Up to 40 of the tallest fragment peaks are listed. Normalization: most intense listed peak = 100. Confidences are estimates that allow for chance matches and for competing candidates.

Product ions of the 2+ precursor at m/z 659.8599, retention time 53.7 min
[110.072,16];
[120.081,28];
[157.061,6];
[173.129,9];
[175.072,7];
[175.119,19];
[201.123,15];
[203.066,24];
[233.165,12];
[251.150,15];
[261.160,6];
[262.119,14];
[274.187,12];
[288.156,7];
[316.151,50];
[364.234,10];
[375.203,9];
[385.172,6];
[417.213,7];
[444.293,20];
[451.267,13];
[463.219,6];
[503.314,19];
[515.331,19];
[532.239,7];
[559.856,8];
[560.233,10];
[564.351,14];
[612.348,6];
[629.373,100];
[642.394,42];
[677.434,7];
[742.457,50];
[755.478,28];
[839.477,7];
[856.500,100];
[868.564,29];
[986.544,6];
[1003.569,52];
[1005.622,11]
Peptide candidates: {"SDLFNINAGIVR": "99%"}
Calculated mass: 1317.7041 Da
Explained intensity: 68%
Bonds covered: 9 of 11
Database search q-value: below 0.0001
Taxon: Photorhabdus laumondii
Stretches of unproven order: S1-D2, G9-I10
Assigned peaks: imm F (120.081), a2 (175.072), y1 (175.119), b2 (203.066), int LF-CO (233.165), int LF (261.160), int FN (262.119), y2 (274.187), a3 (288.156), b3 (316.151), int LFN (375.203), y4 (444.293), b4 (463.219), y5 (515.331), b5-NH3 (560.233), y6-NH3 (612.348), y6 (629.373), y7 (742.457), y8-NH3 (839.477), y8 (856.500), y9-NH3 (986.544), y9 (1003.569)
Probable second peptide in the scan: TVLHLIPSGILR, 2+, precursor 659.91. Ions: b2 (201.123), b4 (451.267), b5 (564.351), y6 (642.394), b6 (677.434), y7 (755.478), y8 (868.564), y9 (1005.622)

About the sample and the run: Sample organism: Photorhabdus laumondii. The protease used was trypsin. Spectra from Q Exactive.